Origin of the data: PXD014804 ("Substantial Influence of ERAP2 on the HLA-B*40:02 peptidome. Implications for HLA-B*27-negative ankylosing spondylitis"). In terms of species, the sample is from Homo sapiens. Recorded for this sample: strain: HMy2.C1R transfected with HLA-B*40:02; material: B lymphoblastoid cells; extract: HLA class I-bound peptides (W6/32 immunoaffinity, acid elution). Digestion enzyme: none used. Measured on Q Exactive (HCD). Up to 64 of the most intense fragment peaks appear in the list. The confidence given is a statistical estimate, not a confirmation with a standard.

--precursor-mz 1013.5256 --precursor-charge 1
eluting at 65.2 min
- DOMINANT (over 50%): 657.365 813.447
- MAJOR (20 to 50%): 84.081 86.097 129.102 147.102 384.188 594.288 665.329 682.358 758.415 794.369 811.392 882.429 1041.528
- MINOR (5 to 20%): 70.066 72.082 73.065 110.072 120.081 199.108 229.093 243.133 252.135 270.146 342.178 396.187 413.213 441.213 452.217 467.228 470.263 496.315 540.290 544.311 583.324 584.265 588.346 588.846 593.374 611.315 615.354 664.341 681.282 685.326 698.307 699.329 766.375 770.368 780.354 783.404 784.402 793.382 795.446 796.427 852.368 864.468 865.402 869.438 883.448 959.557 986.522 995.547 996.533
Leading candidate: AEPTANGGLAL, 99%
Modified residues: none
Theoretical neutral mass: 1012.5189 Da
Bond coverage: 7 of 10
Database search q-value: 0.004
Protein match: Neutral amino acid transporter B(0) (SLC1A5, Q15758)
Taxon: Homo sapiens
Measured neutral mass: 1012.518 Da
Ions assigned: y9+ 813.45, b9+ 811.39, internal PTAN 384.19, imm(L/I) 86.10, b9-NH3+ 794.37, b10+ 882.43, b8-NH3+ 681.28, b10-NH3+ 865.40, b6+ 584.27, b9-H2O+ 793.38, imm(P) 70.07, internal NGGL 342.18, y9-NH3+ 796.43, b8+ 698.31, y9-H2O+ 795.45, y6+ 544.31, y7+ 615.35, internal NGG 229.09, b5-H2O+ 452.22, a3+ 270.15